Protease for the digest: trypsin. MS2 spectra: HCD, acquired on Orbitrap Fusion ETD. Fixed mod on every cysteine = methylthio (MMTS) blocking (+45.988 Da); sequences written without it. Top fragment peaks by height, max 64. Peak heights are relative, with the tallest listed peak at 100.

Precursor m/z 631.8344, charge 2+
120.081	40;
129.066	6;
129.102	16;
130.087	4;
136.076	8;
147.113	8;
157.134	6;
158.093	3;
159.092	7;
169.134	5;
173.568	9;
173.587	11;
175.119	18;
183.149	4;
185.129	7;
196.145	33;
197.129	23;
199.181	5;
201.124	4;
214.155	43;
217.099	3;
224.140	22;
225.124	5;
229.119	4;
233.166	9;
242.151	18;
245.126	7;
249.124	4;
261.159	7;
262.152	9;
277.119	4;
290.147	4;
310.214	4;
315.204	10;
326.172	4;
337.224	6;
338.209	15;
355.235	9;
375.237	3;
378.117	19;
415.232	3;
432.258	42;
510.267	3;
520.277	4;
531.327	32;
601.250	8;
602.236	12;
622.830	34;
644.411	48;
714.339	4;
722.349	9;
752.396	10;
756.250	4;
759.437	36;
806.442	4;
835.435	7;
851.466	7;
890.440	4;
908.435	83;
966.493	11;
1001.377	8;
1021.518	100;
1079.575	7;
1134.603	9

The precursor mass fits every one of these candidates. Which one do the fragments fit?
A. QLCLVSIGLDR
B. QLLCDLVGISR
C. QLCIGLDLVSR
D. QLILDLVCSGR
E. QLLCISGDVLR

The answer is B, QLLCDLVGISR.

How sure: 99%
Assignments:
158.09 → y1-NH3
175.12 → y1
201.12 → internal IS
214.16 → a2
224.14 → b2-H2O
225.12 → b2-NH3
229.12 → internal DL
242.15 → b2
245.13 → y2-NH3
262.15 → y2
337.22 → b3-H2O
338.21 → b3-NH3
355.24 → b3
375.24 → y3
378.12 → internal LCD
415.23 → y4-NH3
432.26 → y4
531.33 → y5
601.25 → b5-H2O
602.24 → b5-NH3
622.83 → parent-H2O^2+
644.41 → y6
714.34 → b6-H2O
759.44 → y7
908.44 → y8
1021.52 → y9
1134.60 → y10